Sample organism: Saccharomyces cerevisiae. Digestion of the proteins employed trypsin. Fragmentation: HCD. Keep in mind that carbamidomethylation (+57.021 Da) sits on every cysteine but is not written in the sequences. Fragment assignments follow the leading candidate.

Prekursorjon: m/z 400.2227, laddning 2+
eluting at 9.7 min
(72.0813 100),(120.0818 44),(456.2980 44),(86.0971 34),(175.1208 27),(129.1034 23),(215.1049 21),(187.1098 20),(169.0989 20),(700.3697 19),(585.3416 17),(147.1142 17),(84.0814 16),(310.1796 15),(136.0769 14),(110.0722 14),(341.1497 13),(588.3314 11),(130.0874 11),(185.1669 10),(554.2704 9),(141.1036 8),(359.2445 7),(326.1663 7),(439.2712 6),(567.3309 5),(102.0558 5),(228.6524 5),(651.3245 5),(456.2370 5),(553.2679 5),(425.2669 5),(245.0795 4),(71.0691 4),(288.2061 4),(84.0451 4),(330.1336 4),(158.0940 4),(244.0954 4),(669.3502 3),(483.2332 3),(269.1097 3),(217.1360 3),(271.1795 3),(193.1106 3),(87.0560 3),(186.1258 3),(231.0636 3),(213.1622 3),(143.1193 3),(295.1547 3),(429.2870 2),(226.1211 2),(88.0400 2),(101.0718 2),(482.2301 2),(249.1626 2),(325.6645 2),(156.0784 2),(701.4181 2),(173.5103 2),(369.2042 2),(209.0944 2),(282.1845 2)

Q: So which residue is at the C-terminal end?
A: It is arginine (R).

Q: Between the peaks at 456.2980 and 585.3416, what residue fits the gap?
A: A residue mass of 129.0426, that of glutamate (E), matches the observed gap of 129.0436.

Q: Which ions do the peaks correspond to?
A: {"72.0813": "Imm-V", "84.0451": "Imm-E-H2O", "86.0971": "Imm-L/I", "88.0400": "Imm-D", "102.0558": "Imm-E", "141.1036": "PA-CO internal", "158.0940": "y1-NH3", "169.0989": "PA internal", "175.1208": "y1", "187.1098": "a2", "215.1049": "b2", "228.6524": "y4 2+", "245.0795": "DE internal", "271.1795": "y2-NH3", "282.1845": "PAL internal", "288.2061": "y2", "359.2445": "y3", "439.2712": "y4-NH3", "456.2980": "y4", "567.3309": "y5-H2O", "585.3416": "y5", "700.3697": "y6"}

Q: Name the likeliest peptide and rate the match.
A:
#1 VDEPALR [99%]

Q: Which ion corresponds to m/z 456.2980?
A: You are looking at y4 at m/z 456.2980, which corresponds to the last 4 residues (PALR), charge 1+.

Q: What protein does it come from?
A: 5-methyltetrahydropteroyltriglutamate--homocysteine methyltransferase (MET6, P05694), residues 611 to 617.